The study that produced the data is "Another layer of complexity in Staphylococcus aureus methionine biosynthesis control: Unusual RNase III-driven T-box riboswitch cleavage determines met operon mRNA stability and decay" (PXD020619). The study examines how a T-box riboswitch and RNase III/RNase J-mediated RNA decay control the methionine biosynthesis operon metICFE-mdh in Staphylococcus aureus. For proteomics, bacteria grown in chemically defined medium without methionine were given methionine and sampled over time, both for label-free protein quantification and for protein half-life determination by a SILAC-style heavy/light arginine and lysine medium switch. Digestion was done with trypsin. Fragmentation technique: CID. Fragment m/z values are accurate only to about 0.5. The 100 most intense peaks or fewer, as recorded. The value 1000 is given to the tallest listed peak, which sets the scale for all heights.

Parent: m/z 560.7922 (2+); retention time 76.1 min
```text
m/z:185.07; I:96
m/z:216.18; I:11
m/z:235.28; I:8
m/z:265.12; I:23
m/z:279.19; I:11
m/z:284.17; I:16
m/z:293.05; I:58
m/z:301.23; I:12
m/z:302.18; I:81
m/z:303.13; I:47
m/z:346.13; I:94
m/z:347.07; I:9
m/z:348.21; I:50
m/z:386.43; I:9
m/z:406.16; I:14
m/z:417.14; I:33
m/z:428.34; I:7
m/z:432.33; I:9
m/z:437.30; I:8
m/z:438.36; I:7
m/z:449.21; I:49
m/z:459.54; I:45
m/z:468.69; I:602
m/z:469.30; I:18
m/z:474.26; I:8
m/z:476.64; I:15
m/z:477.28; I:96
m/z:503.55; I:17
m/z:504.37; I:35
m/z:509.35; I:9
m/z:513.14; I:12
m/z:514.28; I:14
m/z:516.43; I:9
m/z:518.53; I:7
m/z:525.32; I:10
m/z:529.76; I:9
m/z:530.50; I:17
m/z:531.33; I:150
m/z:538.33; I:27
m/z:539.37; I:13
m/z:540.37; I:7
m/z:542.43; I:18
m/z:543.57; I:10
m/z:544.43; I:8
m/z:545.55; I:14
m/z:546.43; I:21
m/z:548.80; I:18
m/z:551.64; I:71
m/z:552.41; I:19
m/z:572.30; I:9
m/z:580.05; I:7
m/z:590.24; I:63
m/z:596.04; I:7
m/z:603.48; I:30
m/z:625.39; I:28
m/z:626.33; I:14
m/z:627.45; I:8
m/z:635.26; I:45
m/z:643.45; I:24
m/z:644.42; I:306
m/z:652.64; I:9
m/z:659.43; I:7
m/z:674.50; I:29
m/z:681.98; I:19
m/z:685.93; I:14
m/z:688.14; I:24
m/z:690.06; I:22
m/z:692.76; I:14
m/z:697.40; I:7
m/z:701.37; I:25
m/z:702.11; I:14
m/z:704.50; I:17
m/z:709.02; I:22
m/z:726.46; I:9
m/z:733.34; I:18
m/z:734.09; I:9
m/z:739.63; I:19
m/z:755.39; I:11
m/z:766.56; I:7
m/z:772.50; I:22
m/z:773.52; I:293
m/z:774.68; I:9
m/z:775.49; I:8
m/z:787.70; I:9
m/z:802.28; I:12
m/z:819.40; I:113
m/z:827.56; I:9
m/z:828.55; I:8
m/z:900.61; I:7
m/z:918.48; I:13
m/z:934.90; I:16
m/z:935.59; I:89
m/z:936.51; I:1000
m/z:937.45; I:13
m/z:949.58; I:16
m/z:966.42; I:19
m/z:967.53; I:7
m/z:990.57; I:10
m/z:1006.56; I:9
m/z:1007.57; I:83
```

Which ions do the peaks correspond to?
[(302.18, "y2 +FK(+8)"), (417.14, "y3 +D"), (531.33, "y4 +N"), (644.42, "y5 +I"), (773.52, "y6 +E"), (936.51, "y7 +Y"), (468.69, "y7 2+"), (1007.57, "y8 +A"), (504.37, "y8 2+"), (185.07, "b2 +LA"), (348.21, "b3 +Y"), (477.28, "b4 +E"), (590.24, "b5 +I"), (819.40, "b7 +ND"), (449.21, "a4"), (774.68, "y6 iso1"), (937.45, "y7 iso1")]

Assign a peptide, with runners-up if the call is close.
LAYEINDFK(+8), high